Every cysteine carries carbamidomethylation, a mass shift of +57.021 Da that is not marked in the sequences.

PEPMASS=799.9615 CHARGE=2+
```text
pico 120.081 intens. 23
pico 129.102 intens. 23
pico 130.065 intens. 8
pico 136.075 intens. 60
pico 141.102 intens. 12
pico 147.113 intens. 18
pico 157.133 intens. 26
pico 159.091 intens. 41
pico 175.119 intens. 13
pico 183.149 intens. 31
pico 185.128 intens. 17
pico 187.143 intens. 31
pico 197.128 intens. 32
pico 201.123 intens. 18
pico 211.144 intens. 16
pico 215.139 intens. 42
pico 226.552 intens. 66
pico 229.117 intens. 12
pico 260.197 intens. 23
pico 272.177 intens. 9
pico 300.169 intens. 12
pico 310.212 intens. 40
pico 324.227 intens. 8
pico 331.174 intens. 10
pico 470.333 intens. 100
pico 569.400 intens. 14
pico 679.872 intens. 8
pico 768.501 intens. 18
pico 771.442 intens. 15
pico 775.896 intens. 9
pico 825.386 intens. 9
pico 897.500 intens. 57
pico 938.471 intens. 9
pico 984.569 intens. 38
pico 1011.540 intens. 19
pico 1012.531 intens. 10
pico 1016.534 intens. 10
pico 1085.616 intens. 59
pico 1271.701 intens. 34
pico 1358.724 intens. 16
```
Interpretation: ITIWTSEAQVPILK [99%]
PTMs: none
Elemental formula: C75H123N17O21
Precursor error: +0.3 ppm
Matched intensity: 58%
Bond coverage: 9 of 13
Organism: Fervidobacterium pennivorans
Residues the ladder does not order: I1-T2, S6-E7, A8-Q9, P11-I12
Fragment assignments:
```text
pico 120.081 intens. 23 unknown
pico 129.102 intens. 23 y1-H2O
pico 130.065 intens. 8 unknown
pico 136.075 intens. 60 unknown
pico 141.102 intens. 12 unknown
pico 147.113 intens. 18 y1
pico 157.133 intens. 26 unknown
pico 159.091 intens. 41 immonium W
pico 175.119 intens. 13 unknown
pico 183.149 intens. 31 internal PI-CO
pico 185.128 intens. 17 unknown
pico 187.143 intens. 31 a2
pico 197.128 intens. 32 b2-H2O
pico 201.123 intens. 18 unknown
pico 211.144 intens. 16 internal PI
pico 215.139 intens. 42 b2
pico 226.552 intens. 66 unknown
pico 229.117 intens. 12 unknown
pico 260.197 intens. 23 y2
pico 272.177 intens. 9 internal IW-CO
pico 300.169 intens. 12 internal IW
pico 310.212 intens. 40 b3-H2O
pico 324.227 intens. 8 internal PIL
pico 331.174 intens. 10 unknown
pico 470.333 intens. 100 y4
pico 569.400 intens. 14 y5
pico 679.872 intens. 8 unknown
pico 768.501 intens. 18 y7
pico 771.442 intens. 15 unknown
pico 775.896 intens. 9 unknown
pico 825.386 intens. 9 unknown
pico 897.500 intens. 57 unknown
pico 938.471 intens. 9 unknown
pico 984.569 intens. 38 y9
pico 1011.540 intens. 19 unknown
pico 1012.531 intens. 10 unknown
pico 1016.534 intens. 10 unknown
pico 1085.616 intens. 59 y10
pico 1271.701 intens. 34 y11
pico 1358.724 intens. 16 unknown
```

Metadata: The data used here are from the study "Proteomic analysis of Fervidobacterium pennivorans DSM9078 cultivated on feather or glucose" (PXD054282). The sample was sourced from Fervidobacterium pennivorans DSM 9078. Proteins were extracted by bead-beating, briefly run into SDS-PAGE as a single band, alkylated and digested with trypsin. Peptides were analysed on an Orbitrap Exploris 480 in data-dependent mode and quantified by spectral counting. Sample details: strain: DSM 9078; genome: CP003260. Digest: trypsin. Acquisition was done on Orbitrap Exploris 480.